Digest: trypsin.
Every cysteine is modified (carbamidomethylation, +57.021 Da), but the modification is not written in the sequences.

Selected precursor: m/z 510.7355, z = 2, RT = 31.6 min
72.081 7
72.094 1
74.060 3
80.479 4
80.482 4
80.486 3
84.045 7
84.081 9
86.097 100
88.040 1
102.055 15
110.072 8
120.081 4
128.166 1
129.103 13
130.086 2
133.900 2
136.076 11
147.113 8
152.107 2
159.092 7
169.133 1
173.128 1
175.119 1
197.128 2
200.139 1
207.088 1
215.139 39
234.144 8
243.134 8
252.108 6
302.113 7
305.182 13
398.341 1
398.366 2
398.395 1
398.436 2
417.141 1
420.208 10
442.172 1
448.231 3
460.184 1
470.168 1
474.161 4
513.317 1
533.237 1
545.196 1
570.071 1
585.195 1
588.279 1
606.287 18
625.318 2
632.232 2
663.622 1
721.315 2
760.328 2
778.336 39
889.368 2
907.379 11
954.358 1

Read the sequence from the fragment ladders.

The 2+ precursor at m/z 510.7355 corresponds to a neutral mass of 1019.456 Da.

In the y series, reading runs from the C-terminus and begins at water plus a proton (19.018):
y1 147.113: +128.095 = K
y2 234.144: +87.031 = S
y3 305.182: +71.038 = A
y4 420.208: +115.026 = D
y5 606.287: +186.079 = W
y6 721.315: +115.028 = D
y7 778.336: +57.021 = G
y8 907.379: +129.043 = E
Delta (MH+ - last y): 113.08 = L/I

The spectrum is assigned to LEGDWDASK, calculated mass 1019.456 Da. These steps cannot tell L from I.

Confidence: 99%
Annotated peaks: immonium L/I = 86.10; a(2) = 215.14; y(7) = 778.34; y(5) = 606.29; immonium E = 102.06; y(3) = 305.18; y(1)-18 = 129.10; y(8) = 907.38; y(4) = 420.21; immonium K-17 = 84.08; y(1) = 147.11; y(2) = 234.14; b(2) = 243.13; internal DW = 302.11; immonium W = 159.09; immonium E-18 = 84.05; internal GDWD = 474.16; y(8)-18 = 889.37; y(1)-17 = 130.09; y(6) = 721.32; y(7)-18 = 760.33; internal WDAS = 460.18; y(5)-18 = 588.28; internal DWD = 417.14; immonium D = 88.04